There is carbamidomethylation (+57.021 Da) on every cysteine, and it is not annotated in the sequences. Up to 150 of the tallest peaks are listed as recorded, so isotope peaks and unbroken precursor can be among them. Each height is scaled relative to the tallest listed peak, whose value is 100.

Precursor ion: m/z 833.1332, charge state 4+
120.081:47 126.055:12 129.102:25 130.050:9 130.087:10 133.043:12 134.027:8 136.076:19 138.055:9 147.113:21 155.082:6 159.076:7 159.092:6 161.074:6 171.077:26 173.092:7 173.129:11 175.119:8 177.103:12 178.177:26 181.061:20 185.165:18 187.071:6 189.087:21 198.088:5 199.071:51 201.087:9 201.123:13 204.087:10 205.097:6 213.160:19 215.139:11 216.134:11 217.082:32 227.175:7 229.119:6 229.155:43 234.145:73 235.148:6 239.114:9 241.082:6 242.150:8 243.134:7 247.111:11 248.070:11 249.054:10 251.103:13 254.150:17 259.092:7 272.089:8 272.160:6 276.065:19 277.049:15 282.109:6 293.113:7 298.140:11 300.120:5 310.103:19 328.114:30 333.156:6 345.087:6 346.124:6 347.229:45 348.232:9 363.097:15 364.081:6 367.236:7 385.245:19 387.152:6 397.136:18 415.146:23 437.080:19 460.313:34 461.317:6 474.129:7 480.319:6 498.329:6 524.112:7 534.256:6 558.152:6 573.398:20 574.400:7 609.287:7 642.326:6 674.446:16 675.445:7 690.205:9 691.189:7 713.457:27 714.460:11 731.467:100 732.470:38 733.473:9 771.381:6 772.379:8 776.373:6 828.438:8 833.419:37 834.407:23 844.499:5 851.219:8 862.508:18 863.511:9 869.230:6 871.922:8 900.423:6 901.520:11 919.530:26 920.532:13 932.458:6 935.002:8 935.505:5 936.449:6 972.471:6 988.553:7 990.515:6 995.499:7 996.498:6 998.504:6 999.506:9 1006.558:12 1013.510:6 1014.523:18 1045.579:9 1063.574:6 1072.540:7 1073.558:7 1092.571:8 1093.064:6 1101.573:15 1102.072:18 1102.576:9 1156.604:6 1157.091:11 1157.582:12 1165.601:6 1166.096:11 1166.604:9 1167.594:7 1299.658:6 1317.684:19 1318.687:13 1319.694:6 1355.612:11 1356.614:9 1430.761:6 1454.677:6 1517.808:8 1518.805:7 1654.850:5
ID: ESESCDCLQ[Deamidated]GFQ[Deamidated]LTHSLGGGTGSGMGTLLISK [about even, 45%]; or ESESCDCLQ[Deamidated]GFQLTHSLGGGTGSGMGTLLISK via the M+1 peak [less likely, 20%]; or ESESCDCLQGFQ[Deamidated]LTHSLGGGTGSGMGTLLISK via the M+1 peak [less likely, 15%]; or anything else [less likely, 20%]
The extra dalton could be deamidation or an isotope peak.
Identified fragments for the leading candidate: 120.081 imm(F), 129.102 y1-H2O, 130.087 y1-NH3, 133.043 imm(C(cam)), 147.113 y1, 159.076 internal GT, 173.129 internal SL-CO, 177.103 internal GF-CO, 187.071 internal Q[Deamidated]G, 189.087 a2, 199.071 b2-H2O, 201.123 internal SL, 205.097 internal GF, 215.139 internal LT, 216.134 y2-H2O, 217.082 b2, 227.175 internal LL, 234.145 y2, 235.148 y2 isotope, 239.114 internal TH, 243.134 internal LQ[Deamidated], 248.070 internal SC, 254.150 internal GTL-H2O, 272.160 internal GTL, 276.065 internal CD, 328.114 b3-H2O, 345.087 internal SCD-H2O, 346.124 b3, 347.229 y3, 348.232 y3 isotope, 363.097 internal SCD, 385.245 internal GTLL, 415.146 b4-H2O, 460.313 y4, 461.317 y4 isotope, 573.398 y5, 574.400 y5 isotope, 674.446 y6, 675.445 y6 isotope, 690.205 b6-H2O, 713.457 y7-H2O, 714.460 y7-H2O isotope, 731.467 y7, 732.470 y7 isotope, 733.473 y7 2nd isotope, 844.499 y8-H2O, 862.508 y8, 863.511 y8 isotope, 901.520 y9-H2O, 919.530 y9, 920.532 y9 isotope, 935.002 y20-H2O²⁺, 935.505 y20-H2O²⁺ isotope, 988.553 y10-H2O, 1006.558 y10, 1045.579 y11-H2O, 1063.574 y11, 1101.573 y23-H2O²⁺, 1102.072 y23-H2O²⁺ isotope, 1102.576 y23-H2O²⁺ 2nd isotope, 1166.096 y24-H2O²⁺, 1166.604 y24-H2O²⁺ isotope, 1317.684 y15-H2O, 1318.687 y15-H2O isotope, 1319.694 y15-H2O 2nd isotope, 1430.761 y16-H2O, 1517.808 y17-H2O, 1518.805 y17-H2O isotope, 1654.850 y18-H2O

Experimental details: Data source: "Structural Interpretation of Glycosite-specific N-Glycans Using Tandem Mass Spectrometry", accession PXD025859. Sample details: organism: Mus musculus; material: brain; treatment: sialidase. The digest was prepared with trypsin. Note that the data were acquired on Orbitrap Fusion Lumos with HCD fragmentation.